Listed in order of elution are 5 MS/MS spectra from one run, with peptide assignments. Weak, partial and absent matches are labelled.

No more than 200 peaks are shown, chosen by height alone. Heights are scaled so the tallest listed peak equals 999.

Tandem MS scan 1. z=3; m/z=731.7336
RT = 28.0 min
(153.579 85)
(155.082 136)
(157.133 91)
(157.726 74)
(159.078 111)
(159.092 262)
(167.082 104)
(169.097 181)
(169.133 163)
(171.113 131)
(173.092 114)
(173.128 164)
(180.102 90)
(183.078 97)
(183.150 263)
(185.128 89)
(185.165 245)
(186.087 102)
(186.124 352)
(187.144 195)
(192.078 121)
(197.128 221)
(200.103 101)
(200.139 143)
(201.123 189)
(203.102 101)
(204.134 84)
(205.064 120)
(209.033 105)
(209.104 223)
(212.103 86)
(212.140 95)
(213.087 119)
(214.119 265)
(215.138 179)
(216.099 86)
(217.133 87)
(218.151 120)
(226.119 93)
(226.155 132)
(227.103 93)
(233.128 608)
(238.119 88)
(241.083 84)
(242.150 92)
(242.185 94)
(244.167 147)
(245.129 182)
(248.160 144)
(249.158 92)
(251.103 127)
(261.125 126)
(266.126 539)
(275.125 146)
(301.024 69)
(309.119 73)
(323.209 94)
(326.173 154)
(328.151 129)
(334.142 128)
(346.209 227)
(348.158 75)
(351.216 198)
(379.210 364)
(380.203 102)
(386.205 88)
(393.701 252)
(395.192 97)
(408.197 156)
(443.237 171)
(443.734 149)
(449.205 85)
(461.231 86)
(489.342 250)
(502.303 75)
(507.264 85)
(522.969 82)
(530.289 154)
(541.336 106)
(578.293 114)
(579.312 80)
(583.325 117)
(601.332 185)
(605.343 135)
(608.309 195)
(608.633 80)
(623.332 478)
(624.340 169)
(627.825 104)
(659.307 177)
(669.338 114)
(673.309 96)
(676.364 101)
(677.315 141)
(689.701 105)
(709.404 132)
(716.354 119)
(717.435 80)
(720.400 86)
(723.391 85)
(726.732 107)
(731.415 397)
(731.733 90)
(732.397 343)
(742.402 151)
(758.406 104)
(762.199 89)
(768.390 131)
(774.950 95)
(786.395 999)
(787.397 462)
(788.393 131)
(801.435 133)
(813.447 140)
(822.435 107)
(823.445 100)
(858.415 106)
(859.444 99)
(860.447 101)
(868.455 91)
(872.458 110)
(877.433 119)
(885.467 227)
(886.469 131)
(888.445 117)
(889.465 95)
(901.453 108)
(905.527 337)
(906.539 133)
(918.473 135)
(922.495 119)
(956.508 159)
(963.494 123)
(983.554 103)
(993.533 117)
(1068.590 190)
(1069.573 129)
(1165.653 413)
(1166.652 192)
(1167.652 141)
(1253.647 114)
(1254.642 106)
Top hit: AHGIPFYVAAPYSTIDLKTK via the M+1 peak, probability 99%
Monoisotopic mass: 2191.1677 Da
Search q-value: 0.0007
Precursor neutral mass: 2192.179 Da (M+1 peak)
Assigned peaks:
- 209.104: b2+
- 242.150: int. VAA
- 248.160: y2+
- 266.126: b3+
- 348.158: int. PYS
- 351.216: a4+
- 379.210: b4+
- 393.701: b7++
- 443.237: b8++
- 443.734: b8++ iso1
- 449.205: int. PYST
- 489.342: y4+
- 507.264: int. PFYV
- 583.325: y10++
- 623.332: b6+
- 624.340: b6+ iso1
- 677.315: int. PYSTID
- 758.406: a7+
- 768.390: b7-H2O+
- 786.395: b7+
- 787.397: b7+ iso1
- 885.467: b8+
- 886.469: b8+ iso1
- 905.527: y8+
- 906.539: y8+ iso1
- 956.508: b9+
- 983.554: y18-H2O++
- 1068.590: y9+
- 1165.653: y10+
- 1166.652: y10+ iso1
- 1167.652: y10+ iso2

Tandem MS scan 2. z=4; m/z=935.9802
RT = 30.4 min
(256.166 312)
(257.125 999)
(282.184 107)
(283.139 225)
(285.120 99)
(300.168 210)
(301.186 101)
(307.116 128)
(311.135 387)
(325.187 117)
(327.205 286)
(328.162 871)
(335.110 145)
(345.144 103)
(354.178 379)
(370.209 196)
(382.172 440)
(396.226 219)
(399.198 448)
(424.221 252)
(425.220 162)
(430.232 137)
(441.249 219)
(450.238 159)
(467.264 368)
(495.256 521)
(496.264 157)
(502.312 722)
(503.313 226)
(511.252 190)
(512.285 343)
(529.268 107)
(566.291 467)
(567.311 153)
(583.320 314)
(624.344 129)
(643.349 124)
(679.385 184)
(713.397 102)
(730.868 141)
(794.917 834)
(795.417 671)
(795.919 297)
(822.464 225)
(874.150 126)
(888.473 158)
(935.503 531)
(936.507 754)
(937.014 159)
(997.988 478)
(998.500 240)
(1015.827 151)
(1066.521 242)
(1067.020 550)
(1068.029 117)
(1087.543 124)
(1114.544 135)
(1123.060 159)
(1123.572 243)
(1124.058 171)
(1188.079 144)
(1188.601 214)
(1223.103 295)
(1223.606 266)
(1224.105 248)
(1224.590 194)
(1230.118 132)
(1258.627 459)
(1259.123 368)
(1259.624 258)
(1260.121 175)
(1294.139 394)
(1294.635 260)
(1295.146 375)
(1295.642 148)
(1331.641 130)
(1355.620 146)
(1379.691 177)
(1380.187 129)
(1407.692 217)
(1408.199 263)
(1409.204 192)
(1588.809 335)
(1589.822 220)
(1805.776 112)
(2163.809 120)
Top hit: AANAALALTEGGLAAAEIHGYADTRPVMANTTDAGRAK via the M+1 peak, probability 90%
Monoisotopic mass: 3738.8748 Da
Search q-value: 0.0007
Precursor neutral mass: 3739.892 Da (M+1 peak)
Assigned peaks:
- 256.166: int. AAL
- 257.125: b3+
- 300.168: y6-H2O++
- 311.135: b4-NH3+
- 327.205: int. AALA
- 328.162: b4+
- 370.209: int. NAAL
- 382.172: b5-NH3+
- 399.198: b5+
- 495.256: b6-NH3+
- 496.264: b6-NH3+ iso1
- 502.312: y5+
- 503.313: y5+ iso1
- 512.285: b6+
- 566.291: b7-NH3+
- 583.320: b7+
- 679.385: b8-NH3+
- 794.917: y15++
- 795.417: y15++ iso1
- 795.919: y15++ iso2
- 997.988: y19++
- 1066.521: y20++
- 1067.020: y20++ iso1
- 1114.544: y21-NH3++
- 1123.060: y21++
- 1223.103: y23++
- 1223.606: y23++ iso1
- 1224.105: y23++ iso2
- 1258.627: y24++
- 1259.123: y24++ iso1
- 1259.624: y24++ iso2
- 1260.121: y24++ iso3
- 1294.139: y25++
- 1294.635: y25++ iso1
- 1295.146: y25++ iso2
- 1295.642: y25++ iso3
- 1407.692: y28++
- 1408.199: y28++ iso1
- 1588.809: y15+
- 1589.822: y15+ iso1

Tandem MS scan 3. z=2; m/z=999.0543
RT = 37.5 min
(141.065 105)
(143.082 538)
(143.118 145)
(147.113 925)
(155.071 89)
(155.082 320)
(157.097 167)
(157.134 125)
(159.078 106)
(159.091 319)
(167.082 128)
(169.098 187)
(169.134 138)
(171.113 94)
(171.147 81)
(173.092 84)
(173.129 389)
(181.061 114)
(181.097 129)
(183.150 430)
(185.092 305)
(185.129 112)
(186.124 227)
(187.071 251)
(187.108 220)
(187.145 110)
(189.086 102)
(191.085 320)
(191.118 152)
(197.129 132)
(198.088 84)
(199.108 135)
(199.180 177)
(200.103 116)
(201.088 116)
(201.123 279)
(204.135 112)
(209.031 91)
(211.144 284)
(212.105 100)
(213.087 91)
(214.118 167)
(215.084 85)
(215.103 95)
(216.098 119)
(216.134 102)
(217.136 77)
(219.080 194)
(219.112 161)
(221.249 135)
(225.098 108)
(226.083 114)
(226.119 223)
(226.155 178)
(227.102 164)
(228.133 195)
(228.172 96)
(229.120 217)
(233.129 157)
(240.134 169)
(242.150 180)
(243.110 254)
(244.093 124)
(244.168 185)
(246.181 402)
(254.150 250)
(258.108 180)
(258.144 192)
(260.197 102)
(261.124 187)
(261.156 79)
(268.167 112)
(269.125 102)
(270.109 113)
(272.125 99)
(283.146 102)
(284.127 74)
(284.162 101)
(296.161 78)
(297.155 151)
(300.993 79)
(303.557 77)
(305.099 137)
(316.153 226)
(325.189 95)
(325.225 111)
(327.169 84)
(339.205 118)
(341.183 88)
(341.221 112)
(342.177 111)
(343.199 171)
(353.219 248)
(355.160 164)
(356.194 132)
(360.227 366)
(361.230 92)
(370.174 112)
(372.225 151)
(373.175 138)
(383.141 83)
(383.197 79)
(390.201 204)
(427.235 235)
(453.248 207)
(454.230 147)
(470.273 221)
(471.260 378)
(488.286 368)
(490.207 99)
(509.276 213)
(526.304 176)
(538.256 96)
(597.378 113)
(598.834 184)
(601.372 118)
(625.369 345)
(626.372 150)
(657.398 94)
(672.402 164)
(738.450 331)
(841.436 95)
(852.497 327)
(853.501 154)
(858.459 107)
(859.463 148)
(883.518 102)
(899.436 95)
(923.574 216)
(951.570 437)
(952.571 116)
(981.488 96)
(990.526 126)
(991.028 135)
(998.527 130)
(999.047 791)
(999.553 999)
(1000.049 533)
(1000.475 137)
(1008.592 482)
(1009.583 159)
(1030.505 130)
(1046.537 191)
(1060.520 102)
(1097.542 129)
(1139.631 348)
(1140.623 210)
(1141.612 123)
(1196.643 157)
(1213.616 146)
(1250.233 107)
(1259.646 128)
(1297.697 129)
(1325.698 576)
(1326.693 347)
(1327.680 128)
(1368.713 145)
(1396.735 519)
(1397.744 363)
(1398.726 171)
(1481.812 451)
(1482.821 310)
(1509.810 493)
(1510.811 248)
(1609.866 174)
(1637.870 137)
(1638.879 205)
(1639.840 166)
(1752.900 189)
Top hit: [Formyl]-LERVVLNVGMGEAIQNVK, probability 80%
Precursor neutral mass: 1996.094 Da
Assigned peaks:
- 147.113: y1+
- 228.172: y2-H2O+
- 246.181: y2+
- 258.108: int. GEA
- 342.177: int. QNV
- 343.199: y3-NH3+
- 356.194: int. IQN
- 360.227: y3+
- 361.230: y3+ iso1
- 427.235: b3+
- 470.273: y4-H2O+
- 471.260: y4-NH3+
- 488.286: y4+
- 509.276: b4-NH3+
- 526.304: b4+
- 597.378: a5+
- 598.834: b11++
- 601.372: y5+
- 625.369: b5+
- 626.372: b5+ iso1
- 672.402: y6+
- 738.450: b6+
- 841.436: y8-NH3+
- 852.497: b7+
- 853.501: b7+ iso1
- 858.459: y8+
- 923.574: a8+
- 951.570: b8+
- 952.571: b8+ iso1
- 990.526: precursor-NH3++
- 991.028: precursor-NH3++ iso1
- 999.047: precursor++
- 999.553: precursor++ iso1
- 1000.049: precursor++ iso2
- 1008.592: b9+
- 1046.537: y10+
- 1139.631: b10+
- 1196.643: b11+
- 1259.646: y12+
- 1297.697: a12+
- 1325.698: b12+
- 1326.693: b12+ iso1
- 1396.735: b13+
- 1397.744: b13+ iso1
- 1509.810: b14+
- 1510.811: b14+ iso1
- 1637.870: b15+
- 1638.879: b15+ iso1

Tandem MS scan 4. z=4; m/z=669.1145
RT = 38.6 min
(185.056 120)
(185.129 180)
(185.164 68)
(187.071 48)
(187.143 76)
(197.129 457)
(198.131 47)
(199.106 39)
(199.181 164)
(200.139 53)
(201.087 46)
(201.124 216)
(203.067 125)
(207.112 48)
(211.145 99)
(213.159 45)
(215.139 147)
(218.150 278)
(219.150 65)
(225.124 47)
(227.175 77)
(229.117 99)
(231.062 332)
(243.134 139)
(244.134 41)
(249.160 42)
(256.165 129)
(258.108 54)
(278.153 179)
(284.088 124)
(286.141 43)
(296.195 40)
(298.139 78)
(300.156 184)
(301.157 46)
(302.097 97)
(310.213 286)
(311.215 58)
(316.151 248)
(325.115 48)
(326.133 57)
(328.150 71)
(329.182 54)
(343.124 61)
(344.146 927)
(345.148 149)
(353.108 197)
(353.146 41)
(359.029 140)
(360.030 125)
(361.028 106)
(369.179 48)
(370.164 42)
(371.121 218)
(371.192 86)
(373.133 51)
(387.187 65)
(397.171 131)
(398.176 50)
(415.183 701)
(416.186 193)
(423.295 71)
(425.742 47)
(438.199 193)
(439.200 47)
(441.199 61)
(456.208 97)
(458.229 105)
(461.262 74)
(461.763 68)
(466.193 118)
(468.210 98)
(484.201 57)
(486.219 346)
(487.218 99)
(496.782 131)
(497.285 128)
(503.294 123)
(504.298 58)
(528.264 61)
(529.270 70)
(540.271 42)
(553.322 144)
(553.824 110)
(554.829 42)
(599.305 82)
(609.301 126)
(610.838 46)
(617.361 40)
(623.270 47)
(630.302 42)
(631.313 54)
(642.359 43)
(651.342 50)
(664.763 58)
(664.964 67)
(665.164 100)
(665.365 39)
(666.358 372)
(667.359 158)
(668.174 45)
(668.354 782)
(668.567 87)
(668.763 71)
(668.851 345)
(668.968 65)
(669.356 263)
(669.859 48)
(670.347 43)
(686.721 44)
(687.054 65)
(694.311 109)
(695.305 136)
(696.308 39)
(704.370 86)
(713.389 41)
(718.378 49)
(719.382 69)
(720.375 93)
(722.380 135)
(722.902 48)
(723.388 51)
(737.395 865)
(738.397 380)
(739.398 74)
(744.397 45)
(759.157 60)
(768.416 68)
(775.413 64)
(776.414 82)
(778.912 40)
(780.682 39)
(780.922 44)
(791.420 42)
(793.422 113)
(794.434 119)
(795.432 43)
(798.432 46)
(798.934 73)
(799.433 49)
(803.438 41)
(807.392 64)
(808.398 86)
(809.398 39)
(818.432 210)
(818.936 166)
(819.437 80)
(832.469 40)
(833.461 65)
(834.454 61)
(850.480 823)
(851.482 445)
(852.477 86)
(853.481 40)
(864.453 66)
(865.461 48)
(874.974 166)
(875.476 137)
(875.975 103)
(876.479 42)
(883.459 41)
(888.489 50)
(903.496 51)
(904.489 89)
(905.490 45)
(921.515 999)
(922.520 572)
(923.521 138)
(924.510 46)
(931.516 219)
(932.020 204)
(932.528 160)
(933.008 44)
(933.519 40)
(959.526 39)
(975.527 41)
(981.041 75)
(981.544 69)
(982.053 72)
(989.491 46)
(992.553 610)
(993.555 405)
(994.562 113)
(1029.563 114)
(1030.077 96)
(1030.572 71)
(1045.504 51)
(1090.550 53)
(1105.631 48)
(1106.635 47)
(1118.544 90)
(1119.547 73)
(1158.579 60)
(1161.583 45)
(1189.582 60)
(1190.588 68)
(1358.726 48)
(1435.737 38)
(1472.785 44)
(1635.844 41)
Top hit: EGDSIIPVIITVYKDRSFTFIMK via the M+1 peak, probability 90%
Monoisotopic mass: 2671.4295 Da
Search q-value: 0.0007
Precursor neutral mass: 2672.429 Da (M+1 peak)
Assigned peaks:
- 187.071: b2+
- 278.153: y2+
- 284.088: b3-H2O+
- 302.097: b3+
- 371.121: b4-H2O+
- 484.201: b5-H2O+
- 686.721: y17+++
- 687.054: y17+++ iso1
- 718.378: y11++
- 768.416: y6-H2O+
- 818.432: y13++
- 818.936: y13++ iso1
- 819.437: y13++ iso2
- 874.974: y14++
- 875.476: y14++ iso1
- 875.975: y14++ iso2
- 876.479: y14++ iso3
- 924.510: b9+
- 931.516: y15++
- 932.020: y15++ iso1
- 932.528: y15++ iso2
- 1029.563: y8+
- 1030.572: y8+ iso1
- 1435.737: y11+
- 1635.844: y13+

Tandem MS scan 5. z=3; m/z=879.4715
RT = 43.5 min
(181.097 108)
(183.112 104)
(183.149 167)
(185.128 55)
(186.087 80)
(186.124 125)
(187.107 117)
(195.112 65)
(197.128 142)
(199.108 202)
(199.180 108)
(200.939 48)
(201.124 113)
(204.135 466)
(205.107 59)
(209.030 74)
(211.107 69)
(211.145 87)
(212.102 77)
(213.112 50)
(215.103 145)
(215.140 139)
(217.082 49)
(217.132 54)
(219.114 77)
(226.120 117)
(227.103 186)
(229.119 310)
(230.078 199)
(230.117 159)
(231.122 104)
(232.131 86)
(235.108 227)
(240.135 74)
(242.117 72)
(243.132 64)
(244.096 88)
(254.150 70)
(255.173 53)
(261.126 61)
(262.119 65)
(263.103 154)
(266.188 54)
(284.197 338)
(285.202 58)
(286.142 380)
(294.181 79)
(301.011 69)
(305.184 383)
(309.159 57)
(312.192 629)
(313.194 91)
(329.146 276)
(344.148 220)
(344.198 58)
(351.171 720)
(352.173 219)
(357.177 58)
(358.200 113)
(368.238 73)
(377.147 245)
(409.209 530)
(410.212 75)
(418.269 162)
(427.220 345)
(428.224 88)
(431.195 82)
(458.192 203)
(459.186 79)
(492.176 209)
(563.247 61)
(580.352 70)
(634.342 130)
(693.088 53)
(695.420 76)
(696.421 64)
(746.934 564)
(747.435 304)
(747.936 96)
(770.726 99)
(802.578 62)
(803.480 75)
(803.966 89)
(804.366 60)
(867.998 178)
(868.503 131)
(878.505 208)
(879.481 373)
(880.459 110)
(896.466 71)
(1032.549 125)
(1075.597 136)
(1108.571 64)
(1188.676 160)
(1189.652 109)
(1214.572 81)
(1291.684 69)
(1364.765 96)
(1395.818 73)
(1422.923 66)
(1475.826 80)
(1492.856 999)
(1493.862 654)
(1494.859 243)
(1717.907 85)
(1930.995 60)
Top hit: [Formyl]-IGLDFNDVEIPVFVRFISELTGK, probability 85%
Monoisotopic mass: 2635.3898 Da
Error: +1.1 ppm
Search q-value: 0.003
Precursor neutral mass: 2635.393 Da
Assigned peaks:
- 181.097: b2-H2O+
- 183.149: int. IP-CO
- 186.124: y2-H2O+
- 187.107: y2-NH3+
- 197.128: int. PV
- 199.108: b2+
- 201.124: y4-NH3++
- 204.135: y2+
- 211.145: int. IP
- 215.103: int. DV
- 215.140: int. LT
- 217.082: int. SE
- 229.119: int. LD
- 230.078: int. ND
- 235.108: int. DF-CO
- 262.119: int. FN
- 263.103: int. DF
- 284.197: a3+
- 285.202: a3+ iso1
- 286.142: int. GLD
- 294.181: b3-H2O+
- 305.184: y3+
- 309.159: y6-NH3++
- 312.192: b3+
- 313.194: b3+ iso1
- 329.146: int. NDV
- 344.148: int. DVE
- 344.198: int. PVF
- 377.147: int. DFN
- 409.209: b4-H2O+
- 410.212: b4-H2O+ iso1
- 418.269: y4+
- 427.220: b4+
- 428.224: b4+ iso1
- 458.192: int. NDVE
- 492.176: int. DFND
- 634.342: y6+
- 746.934: y13++
- 747.435: y13++ iso1
- 747.936: y13++ iso2
- 803.480: y14++
- 867.998: y15++
- 868.503: y15++ iso1
- 1395.818: y12+
- 1475.826: y13-NH3+
- 1492.856: y13+
- 1493.862: y13+ iso1
- 1494.859: y13+ iso2

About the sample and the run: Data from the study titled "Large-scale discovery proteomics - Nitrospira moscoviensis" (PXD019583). The sample was sourced from Nitrospira moscoviensis. Conditions of this sample: strain: M-1; genome: NZ_CP011801.1; material: cells; medium: NOB mineral salts medium with nitrite; setting: membrane bioreactor, steady state; extract: membrane protein fraction (DDM solubilised). The peptides come from proteins digested with trypsin. The spectra were recorded on Q Exactive.